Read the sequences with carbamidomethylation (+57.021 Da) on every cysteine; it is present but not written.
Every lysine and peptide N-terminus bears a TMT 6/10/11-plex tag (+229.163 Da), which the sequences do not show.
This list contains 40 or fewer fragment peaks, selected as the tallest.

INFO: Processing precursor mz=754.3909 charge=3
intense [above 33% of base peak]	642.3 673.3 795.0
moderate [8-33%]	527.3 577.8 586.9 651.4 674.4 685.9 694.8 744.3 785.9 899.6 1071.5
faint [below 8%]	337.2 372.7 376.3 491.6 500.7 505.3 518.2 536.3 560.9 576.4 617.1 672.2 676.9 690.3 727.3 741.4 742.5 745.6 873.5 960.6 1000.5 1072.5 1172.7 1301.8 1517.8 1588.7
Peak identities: y4++ = 337.2; y5++ = 372.7; y1 = 376.3; y2 = 505.3; b3 = 527.3; y3 = 576.4; b10-H2O++ = 577.8; b10++ or y9-H2O++ = 586.9; b11-H2O++ = 642.3; b11++ = 651.4; y4 = 673.3; y4 iso1 = 674.4; b12-H2O++ = 685.9; b12++ = 694.8; b5 = 727.3; y5 = 744.3; b14-H2O++ = 785.9; b14++ = 795.0; y6 = 873.5; b7 = 899.6; y7 = 960.6; b8 = 1000.5; b9 = 1071.5; b10 = 1172.7; b11 = 1301.8; b13 = 1517.8; b14 = 1588.7
Suggested sequence: PAEEATATATESEAPAEK [confident]
Modifications: only the fixed ones | Theoretical neutral mass: 2260.1476 Da | Precursor mass error: +1.4 ppm | Matched intensity: 88% | Backbone bonds with an ion: 13 of 17 | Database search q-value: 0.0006 | Protein: Response regulator (PAPYR_5557, A0ABQ8UH70) | Residues: 2670-2687 | Species: Paratrimastix pyriformis | Residues whose order the peaks leave open: P1-E3, E4-A5, T6-A7

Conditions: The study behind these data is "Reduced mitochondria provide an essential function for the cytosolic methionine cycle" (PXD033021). Organism(s): Paratrimastix pyriformis. Sample conditions: material: cells; tmt channels: differential centrifugation subcellular fractions (LOPIT). The digesting enzyme was trypsin. Spectra were acquired by CID fragmentation; the instrument was Orbitrap Fusion. Fragment masses are of low resolution, good to about 0.5 m/z.